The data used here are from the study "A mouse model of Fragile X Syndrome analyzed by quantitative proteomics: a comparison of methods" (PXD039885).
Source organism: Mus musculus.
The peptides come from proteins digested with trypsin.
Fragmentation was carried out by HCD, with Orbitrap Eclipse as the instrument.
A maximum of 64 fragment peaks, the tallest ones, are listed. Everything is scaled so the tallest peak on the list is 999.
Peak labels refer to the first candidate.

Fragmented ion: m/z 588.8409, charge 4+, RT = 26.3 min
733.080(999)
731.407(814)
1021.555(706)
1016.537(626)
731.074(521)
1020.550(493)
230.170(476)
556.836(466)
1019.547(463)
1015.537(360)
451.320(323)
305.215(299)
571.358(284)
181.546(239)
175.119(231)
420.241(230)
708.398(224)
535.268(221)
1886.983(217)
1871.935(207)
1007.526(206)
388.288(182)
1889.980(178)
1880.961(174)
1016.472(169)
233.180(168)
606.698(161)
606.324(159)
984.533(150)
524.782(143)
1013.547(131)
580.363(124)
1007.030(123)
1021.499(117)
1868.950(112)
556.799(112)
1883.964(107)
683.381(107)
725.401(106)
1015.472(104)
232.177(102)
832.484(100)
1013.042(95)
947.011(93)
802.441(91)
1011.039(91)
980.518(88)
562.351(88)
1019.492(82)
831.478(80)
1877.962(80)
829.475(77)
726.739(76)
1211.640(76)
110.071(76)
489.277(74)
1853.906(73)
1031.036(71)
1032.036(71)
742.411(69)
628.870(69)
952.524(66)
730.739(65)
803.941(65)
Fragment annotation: 451.32 = y1, 580.36 = y2, 571.36 = y4(2+), 628.87 = y5(2+), 606.70 = y7(3+), 420.24 = b1, 535.27 = b2, 1211.64 = b5, 606.32 = b5(2+), 562.35 = y2-H2O, 305.22 = whole tag
Rank 1: [+304.2071]-DDK[+304.2071]EDEK[+304.2071]EK[+304.2071]
Confidence: fairly confident, 90%
PTMs: a TMTpro tag on the N-terminus, a TMTpro tag on K3, a TMTpro tag on K7 and a TMTpro tag on K9
Elemental formula: C77[13C]28H174N16[15N]8O34
Error: +0.8 ppm
Share of listed intensity explained: 15%
Order taken from the database: K3-E4, E6-K7